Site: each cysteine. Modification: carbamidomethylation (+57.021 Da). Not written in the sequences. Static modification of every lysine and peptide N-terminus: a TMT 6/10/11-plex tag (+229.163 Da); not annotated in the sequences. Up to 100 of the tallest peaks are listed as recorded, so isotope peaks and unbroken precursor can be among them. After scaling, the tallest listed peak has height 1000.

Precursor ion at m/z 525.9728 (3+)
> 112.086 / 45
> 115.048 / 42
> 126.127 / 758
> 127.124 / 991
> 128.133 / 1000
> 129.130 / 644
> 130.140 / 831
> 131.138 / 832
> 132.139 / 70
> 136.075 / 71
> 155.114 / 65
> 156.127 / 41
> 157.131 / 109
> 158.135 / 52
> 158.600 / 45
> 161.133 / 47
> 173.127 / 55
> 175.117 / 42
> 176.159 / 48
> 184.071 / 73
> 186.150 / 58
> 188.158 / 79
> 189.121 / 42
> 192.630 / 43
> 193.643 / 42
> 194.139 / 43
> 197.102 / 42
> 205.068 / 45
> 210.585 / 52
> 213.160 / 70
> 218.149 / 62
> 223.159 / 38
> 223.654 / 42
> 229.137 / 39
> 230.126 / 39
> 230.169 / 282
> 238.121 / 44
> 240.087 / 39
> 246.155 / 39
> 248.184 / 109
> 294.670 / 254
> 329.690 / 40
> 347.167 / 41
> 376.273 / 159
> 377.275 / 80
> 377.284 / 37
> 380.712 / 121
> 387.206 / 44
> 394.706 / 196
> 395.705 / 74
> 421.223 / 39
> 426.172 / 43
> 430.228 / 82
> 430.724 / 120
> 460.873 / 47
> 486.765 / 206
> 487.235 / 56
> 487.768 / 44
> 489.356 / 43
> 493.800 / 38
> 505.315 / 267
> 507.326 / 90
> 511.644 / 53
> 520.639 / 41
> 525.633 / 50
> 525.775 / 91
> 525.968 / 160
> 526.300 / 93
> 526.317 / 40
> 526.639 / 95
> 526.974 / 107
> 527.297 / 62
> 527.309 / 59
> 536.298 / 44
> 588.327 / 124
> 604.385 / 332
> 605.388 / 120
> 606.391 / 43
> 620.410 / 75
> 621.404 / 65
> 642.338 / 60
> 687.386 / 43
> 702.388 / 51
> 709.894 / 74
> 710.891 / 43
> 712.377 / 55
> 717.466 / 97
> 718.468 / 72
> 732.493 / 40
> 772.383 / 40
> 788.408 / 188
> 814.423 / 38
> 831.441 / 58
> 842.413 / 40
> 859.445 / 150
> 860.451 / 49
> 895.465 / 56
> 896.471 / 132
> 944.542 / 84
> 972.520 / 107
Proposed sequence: RSDAEAIVEK
Certainty: 99%
Modifications: only the fixed ones; Chemical formula: C62[13C]8H120N16[15N]2O22; Intensity explained: 69%; Bonds covered: 6 of 9
Annotation: imm. R-NH3 (112.086) | reporter (126.127) | reporter (127.124) | reporter (128.133) | reporter (129.130) | reporter (130.140) | reporter (131.138) | tag ion (230.169) | b3++ (294.670) | y1 (376.273) | y1 isotope (377.275) | b5++ (394.706) | b6-H2O++ (421.223) | b6++ (430.228) | b7++ (486.765) | y2 (505.315) | precursor+++ (525.968) | precursor+++ isotope (526.300) | precursor+++ 2nd isotope (526.639) | precursor+++ 3rd isotope (526.974) | b8++ (536.298) | b3 (588.327) | y3 (604.385) | y3 isotope (605.388) | y3 2nd isotope (606.391) | b4-NH3 (642.338) | y4 (717.466) | y4 isotope (718.468) | b5 (788.408) | b6-NH3 (842.413) | b6 (859.445) | b6 isotope (860.451) | b7 (972.520)

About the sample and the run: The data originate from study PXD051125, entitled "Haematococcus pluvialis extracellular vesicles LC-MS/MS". Digested with trypsin.